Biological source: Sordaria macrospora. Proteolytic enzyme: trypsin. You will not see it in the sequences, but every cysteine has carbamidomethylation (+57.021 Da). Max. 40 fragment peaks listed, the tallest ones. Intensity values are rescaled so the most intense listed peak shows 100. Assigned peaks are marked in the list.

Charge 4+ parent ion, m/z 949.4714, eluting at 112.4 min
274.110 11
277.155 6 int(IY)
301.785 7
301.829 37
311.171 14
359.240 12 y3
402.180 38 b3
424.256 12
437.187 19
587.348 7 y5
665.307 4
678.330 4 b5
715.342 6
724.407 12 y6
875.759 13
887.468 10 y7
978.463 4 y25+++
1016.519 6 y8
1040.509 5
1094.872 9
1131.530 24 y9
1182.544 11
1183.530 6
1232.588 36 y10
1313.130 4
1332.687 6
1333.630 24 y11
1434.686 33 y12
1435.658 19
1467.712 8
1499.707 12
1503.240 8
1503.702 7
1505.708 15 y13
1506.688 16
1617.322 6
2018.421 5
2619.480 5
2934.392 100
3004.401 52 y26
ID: LQCIYIAPPDPFREVEDFVATTTDEYHLDLAR
Confidence: good, 90%
Chemical formula: C171H256N42O54S
Monoisotopic mass: 3793.8298 Da
Intensity explained: 45%
Bond coverage: 14 of 31
Organism: Sordaria macrospora
Residues the ladder does not order: L1-C3, I4-Y5, P8-V19, L28-D29, L30-R32